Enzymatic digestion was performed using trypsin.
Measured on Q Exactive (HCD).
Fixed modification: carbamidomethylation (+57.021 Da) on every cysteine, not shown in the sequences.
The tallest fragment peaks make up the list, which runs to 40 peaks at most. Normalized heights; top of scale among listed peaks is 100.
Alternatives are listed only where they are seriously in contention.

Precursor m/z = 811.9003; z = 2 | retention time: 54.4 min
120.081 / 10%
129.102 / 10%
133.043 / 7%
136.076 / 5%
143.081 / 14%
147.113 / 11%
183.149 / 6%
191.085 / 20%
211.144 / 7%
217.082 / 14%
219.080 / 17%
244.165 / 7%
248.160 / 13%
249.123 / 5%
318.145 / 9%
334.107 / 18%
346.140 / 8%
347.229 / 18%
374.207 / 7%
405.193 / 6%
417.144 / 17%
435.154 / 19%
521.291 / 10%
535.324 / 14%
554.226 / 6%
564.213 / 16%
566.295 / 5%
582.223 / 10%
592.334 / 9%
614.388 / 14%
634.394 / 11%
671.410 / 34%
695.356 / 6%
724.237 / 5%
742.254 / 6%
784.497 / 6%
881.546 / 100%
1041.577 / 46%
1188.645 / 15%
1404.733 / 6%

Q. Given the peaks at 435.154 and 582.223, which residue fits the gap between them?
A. The residue mass of phenylalanine (F) is 147.068, which matches the gap of 147.069.

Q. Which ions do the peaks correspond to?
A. 147.113 y1+, 248.160 y2+, 347.229 y3+, 614.388 y6+, 671.410 y7+, 784.497 y8+, 881.546 y9+, 1041.577 y10+, 521.291 y10++, 1188.645 y11+, 219.080 b2+, 334.107 b3+, 435.154 b4+, 582.223 b5+, 742.254 b6+, 129.102 y1-H2O+, 417.144 b4-H2O+, 564.213 b5-H2O+, 724.237 b6-H2O+, 191.085 a2+, 554.226 a5+, 183.149 internal-PL-CO, 211.144 internal-PL, 217.082 internal-DT, 249.123 internal-TF, 535.324 internal-PLGPAV, 120.081 imm(F), 133.043 imm(C(cam))

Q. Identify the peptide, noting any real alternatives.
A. SMDTFCPLGPAVVTK
Match confidence: 0.99

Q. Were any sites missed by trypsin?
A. None.

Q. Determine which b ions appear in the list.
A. b2, b3, b4, b5 and b6.

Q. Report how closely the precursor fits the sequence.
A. Expected m/z 811.8995; deviation +1.0 ppm.